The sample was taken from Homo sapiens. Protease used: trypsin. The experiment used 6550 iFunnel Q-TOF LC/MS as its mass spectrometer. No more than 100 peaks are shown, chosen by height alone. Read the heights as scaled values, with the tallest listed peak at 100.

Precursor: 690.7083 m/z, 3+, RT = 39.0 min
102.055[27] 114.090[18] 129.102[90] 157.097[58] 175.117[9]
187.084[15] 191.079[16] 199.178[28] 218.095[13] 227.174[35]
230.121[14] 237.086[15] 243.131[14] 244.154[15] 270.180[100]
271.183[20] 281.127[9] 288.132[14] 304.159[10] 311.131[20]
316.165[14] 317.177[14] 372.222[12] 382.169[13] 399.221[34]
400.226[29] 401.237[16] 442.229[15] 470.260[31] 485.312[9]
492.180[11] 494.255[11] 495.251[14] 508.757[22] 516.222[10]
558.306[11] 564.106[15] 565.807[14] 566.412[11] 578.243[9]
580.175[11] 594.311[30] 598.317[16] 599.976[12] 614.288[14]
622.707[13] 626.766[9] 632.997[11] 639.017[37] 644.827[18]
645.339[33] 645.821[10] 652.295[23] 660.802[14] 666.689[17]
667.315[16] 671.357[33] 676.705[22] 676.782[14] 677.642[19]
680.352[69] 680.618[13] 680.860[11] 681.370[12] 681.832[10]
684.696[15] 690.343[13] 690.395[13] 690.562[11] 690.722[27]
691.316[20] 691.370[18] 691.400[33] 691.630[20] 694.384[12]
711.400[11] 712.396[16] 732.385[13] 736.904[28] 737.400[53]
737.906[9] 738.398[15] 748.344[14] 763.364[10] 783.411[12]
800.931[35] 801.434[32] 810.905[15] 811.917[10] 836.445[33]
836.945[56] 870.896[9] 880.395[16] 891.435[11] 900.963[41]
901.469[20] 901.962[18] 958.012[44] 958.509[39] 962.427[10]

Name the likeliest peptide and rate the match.
(carb)-LLEAQIATGGIIDPVHSHR [highly likely, 90%]

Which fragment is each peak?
[(102.055, "imm(E)"), (129.102, "a1"), (157.097, "b1"), (175.117, "y1"), (270.180, "b2"), (271.183, "b2 M+1"), (399.221, "b3"), (442.229, "int(LEAQ)"), (470.260, "b4"), (565.807, "y10 2+"), (594.311, "y11 2+"), (598.317, "b5"), (644.827, "y12 2+"), (671.357, "y13-H2O 2+"), (680.352, "y13 2+"), (680.860, "y13 2+ M+1"), (684.696, "parent-H2O 3+"), (694.384, "b6-NH3"), (711.400, "b6"), (732.385, "y6"), (736.904, "y14 2+"), (800.931, "y15 2+"), (801.434, "y15 2+ M+1"), (836.445, "b16 2+"), (836.945, "b16 2+ M+1"), (900.963, "y17 2+"), (901.469, "y17 2+ M+1")]

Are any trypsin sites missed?
It has none.

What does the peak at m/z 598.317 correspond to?
m/z 598.317 = b5; the first 5 residues (LLEAQ), charge 1+.

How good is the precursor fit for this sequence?
The error is +0.6 ppm relative to the theoretical m/z of 690.7079.